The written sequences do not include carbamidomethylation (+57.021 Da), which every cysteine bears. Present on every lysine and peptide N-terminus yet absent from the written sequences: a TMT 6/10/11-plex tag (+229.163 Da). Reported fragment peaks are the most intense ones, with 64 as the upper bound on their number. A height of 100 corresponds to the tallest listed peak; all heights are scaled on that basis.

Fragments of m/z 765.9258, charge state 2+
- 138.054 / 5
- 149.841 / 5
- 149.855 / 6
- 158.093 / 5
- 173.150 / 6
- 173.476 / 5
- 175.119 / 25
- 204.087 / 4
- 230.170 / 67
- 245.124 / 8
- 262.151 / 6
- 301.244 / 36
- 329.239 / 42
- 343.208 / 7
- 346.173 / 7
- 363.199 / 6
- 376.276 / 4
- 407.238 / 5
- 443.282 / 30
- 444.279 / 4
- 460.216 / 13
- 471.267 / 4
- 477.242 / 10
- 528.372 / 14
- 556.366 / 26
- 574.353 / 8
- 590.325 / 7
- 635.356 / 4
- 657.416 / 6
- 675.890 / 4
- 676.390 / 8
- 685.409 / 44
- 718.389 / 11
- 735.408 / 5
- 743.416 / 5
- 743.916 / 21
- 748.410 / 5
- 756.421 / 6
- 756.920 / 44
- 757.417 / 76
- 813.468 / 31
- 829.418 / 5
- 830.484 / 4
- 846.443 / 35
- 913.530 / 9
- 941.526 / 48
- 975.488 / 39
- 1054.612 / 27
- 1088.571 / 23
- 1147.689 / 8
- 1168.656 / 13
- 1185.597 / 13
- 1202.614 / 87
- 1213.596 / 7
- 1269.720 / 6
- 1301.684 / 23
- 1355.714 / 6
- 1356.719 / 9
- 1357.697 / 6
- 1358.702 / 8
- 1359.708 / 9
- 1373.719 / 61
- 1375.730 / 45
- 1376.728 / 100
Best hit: VNIEQQINTSR
Confidence: very high, 99%
PTMs: only the fixed ones
Calculated monoisotopic mass: 1529.8365 Da
Mass error: +0.4 ppm
Explained intensity: 66%
Bond coverage: 10 of 10
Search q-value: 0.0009
Organism: Chlamydomonas reinhardtii
Measured neutral mass: 1529.837 Da
Residues whose order the peaks leave open: none
Explained peaks: 175.119 y1, 262.151 y2, 363.199 y3, 477.242 y4, 590.325 y5, 718.389 y6, 846.443 y7, 975.488 y8, 1088.571 y9, 1202.614 y10, 329.239 b1, 443.282 b2, 556.366 b3, 685.409 b4, 813.468 b5, 941.526 b6, 1054.612 b7, 1168.656 b8, 158.093 y1-NH3, 245.124 y2-NH3, 346.173 y3-NH3, 460.216 y4-NH3, 829.418 y7-NH3, 1185.597 y10-NH3, 301.244 a1, 528.372 a3, 657.416 a4, 913.530 a6, 756.920 parent-H2O++, 757.417 parent-NH3++, 230.170 whole tag

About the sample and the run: Derived from Chlamydomonas reinhardtii. The sample: material: extracellular vesicles from culture medium. Proteolytic enzyme: trypsin. For these measurements the instrument was Orbitrap Fusion and fragmentation was done by HCD.